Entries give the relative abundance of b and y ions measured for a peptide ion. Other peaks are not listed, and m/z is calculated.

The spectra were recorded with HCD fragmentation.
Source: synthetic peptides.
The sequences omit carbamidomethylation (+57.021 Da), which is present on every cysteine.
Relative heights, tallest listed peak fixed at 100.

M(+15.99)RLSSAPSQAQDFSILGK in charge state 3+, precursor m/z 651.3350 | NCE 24
147.113 3 y1
204.134 22 y2
296.150 1 b5^2
304.144 1 b2
317.218 15 y3
331.668 4 b6^2
380.195 11 b7^2
417.228 1 b3
423.711 7 b8^2
430.302 3 y4
454.248 6 y8^2
487.740 15 b9^2
489.766 5 y9^2
504.260 2 b4
517.334 7 y5
523.258 29 b10^2
553.796 4 y10^2
587.288 5 b11^2
591.292 5 b5
597.312 1 y11^2
644.801 8 b12^2
645.838 53 y12^2
662.329 100 b6
664.403 12 y6
681.357 2 y13^2
718.335 3 b13^2
759.382 1 b7
761.851 4 b14^2
779.430 26 y7
818.393 3 b15^2
824.931 1 y16^2
846.414 12 b8
874.935 3 b16^2
903.446 1 b17^2
907.488 29 y8
974.472 9 b9
978.525 31 y9
1045.510 6 b10
1106.584 5 y10
1173.568 1 b11
1193.616 4 y11
1290.669 2 y12

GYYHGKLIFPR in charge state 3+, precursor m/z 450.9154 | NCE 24
175.119 10 y1
221.092 10 b2
272.172 24 y2
410.211 20 b7^2
415.766 14 y7^2
419.240 78 y3
466.753 19 b8^2
484.295 63 y8^2
532.324 36 y4
565.827 100 y9^2
645.408 13 y5
706.331 22 b6
819.415 13 b7
830.525 12 y7

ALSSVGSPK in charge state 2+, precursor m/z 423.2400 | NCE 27
147.113 14 y1
185.128 28 b2
244.166 12 y2
272.160 4 b3
331.198 2 y3
387.721 3 y8^2
388.219 12 y4
487.287 16 y5
574.320 18 y6
661.352 100 y7
774.436 4 y8

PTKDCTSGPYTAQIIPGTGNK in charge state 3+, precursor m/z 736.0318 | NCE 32
131.081 1 y2^2
147.113 2 y1
199.108 3 b2
261.156 2 y2
287.153 6 y6^2
318.177 3 y3
327.203 4 b3
343.695 1 y7^2
419.225 3 y4
442.230 3 b4
472.711 2 b9^2
476.246 5 y5
554.242 2 b10^2
573.299 100 y6
602.260 2 b5
604.766 4 b11^2
640.285 6 b12^2
686.383 27 y7
703.308 4 b6
704.314 9 b13^2
760.856 2 b14^2
790.340 3 b7
799.467 11 y8
817.398 1 b15^2
847.361 7 b8
927.526 7 y9
940.446 2 y18^2
998.563 6 y10
1004.494 1 y19^2
1099.611 3 y11
1107.478 4 b10
1208.525 2 b11
1279.562 3 b12
1407.621 2 b13

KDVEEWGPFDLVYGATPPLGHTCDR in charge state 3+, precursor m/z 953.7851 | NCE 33
175.119 16 y1
244.129 6 b2
343.198 6 b3
478.224 19 y8^2
526.751 85 y9^2
551.224 6 y4
577.275 5 y10^2
601.283 7 b5
602.269 18 b10^2
658.812 12 b11^2
722.836 5 y13^2
745.305 12 y6
787.362 12 b6
844.384 11 b7
858.389 8 y7
955.441 31 y8
1052.494 100 y9
1203.532 20 b10
1224.579 8 y11
1281.600 27 y12
1316.616 20 b11
1415.684 16 b12
1444.664 18 y13

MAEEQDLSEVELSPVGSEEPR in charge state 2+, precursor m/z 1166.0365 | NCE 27
203.085 8 b2
272.172 27 y2
332.127 10 b3
401.214 9 y3
461.170 8 b4
530.257 4 y4
589.229 9 b5
617.289 7 y5
674.310 31 y6
704.256 17 b6
773.379 3 y7
817.340 19 b7
870.432 100 y8
904.372 10 b8
957.464 81 y9
1033.414 13 b9
1070.548 34 y10
1132.483 19 b10
1199.590 69 y11
1261.525 12 b11
1298.659 36 y12
1374.609 7 b12
1427.701 25 y13
1461.641 4 b13
1514.733 46 y14
1627.817 10 y15
1742.844 7 y16

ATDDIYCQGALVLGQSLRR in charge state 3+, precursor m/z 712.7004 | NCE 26
173.092 10 b2
175.119 3 y1
288.119 3 b3
403.146 20 b4
415.254 1 y7^2
464.788 1 y8^2
516.230 11 b5
556.849 1 y10^2
585.359 8 y11^2
649.389 10 y12^2
679.293 2 b6
729.404 40 y13^2
810.936 100 y14^2
867.478 16 y15^2
924.991 14 y16^2
982.505 29 y17^2
1033.028 2 y18^2